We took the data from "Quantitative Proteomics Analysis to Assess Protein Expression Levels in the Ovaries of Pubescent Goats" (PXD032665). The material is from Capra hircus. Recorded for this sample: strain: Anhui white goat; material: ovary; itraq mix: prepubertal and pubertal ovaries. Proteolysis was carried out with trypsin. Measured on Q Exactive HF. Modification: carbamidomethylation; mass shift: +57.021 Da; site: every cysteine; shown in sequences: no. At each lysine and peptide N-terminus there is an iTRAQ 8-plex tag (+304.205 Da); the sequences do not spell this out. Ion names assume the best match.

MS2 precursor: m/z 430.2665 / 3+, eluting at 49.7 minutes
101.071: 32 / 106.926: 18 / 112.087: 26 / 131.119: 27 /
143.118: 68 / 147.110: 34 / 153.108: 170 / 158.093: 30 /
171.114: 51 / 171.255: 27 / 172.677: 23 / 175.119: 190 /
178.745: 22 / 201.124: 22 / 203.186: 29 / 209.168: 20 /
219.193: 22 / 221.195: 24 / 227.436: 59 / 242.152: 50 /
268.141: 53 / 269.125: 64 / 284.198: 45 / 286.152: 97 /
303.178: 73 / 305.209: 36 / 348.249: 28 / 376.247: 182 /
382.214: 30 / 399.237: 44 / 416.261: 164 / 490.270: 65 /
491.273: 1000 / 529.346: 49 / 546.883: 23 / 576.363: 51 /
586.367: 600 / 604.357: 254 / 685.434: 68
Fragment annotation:
y1 +R: 175.119
y2 +Q: 303.178
y3 +L: 416.261
y4 +L: 529.346
y5 +G: 586.367
y6 +V: 685.434
b1 +A: 376.247
b2 +D: 491.273
b3 +L: 604.357
y1-NH3: 158.093
y2-NH3: 286.152
y3-NH3: 399.237
a1: 348.249
a3: 576.363
internal GL-CO: 143.118
internal GL: 171.114
internal LQ: 242.152
internal GLL: 284.198
imm. Q: 101.071
imm. R-NH3: 112.087
Suggested sequence: ADLVGLLQR
Confidence: 99%
PTMs: only the fixed ones | Formula: C50[13C]7H101N16[15N]O16 | Precursor mass error: -3.2 ppm | Bonds covered: 8 of 8